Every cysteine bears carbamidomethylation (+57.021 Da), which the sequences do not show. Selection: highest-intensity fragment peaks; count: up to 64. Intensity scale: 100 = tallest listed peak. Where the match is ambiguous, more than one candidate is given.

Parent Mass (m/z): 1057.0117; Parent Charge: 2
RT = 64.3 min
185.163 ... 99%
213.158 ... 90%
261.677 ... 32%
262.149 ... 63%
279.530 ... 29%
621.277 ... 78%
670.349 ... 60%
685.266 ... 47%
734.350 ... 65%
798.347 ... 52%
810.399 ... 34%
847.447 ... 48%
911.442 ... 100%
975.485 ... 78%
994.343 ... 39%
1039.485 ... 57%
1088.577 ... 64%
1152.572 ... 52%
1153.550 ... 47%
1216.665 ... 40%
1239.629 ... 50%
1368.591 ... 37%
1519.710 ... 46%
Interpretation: IVESTSESQLQILM(ox)M(ox)ESR
Conf.: 90%
Mass error: +0.5 ppm | Share of listed intensity explained: 59% | Bonds covered: 7 of 17 | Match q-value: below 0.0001 | Species: Streptococcus pneumoniae | Observed mass: 2112.009 Da
Assigned peaks: a2 at 185.163; b2 at 213.158; y2 at 262.149; y5 at 685.266; y6-64 at 734.350; y6 at 798.347; y7 at 911.442; y8-64 at 975.485; y8 at 1039.485; y9-64 at 1088.577; y9 at 1152.572

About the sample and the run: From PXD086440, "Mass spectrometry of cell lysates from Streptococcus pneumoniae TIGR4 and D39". Organisms in this study: Streptococcus pneumoniae TIGR4 and Streptococcus pneumoniae D39. The sample: strain: TIGR4; genotype: wild type; material: cell lysate; extract: size-exclusion fractions 4-5, >10 kDa, SDS-PAGE band. Digestion enzyme: trypsin. Instrument = Q Exactive HF.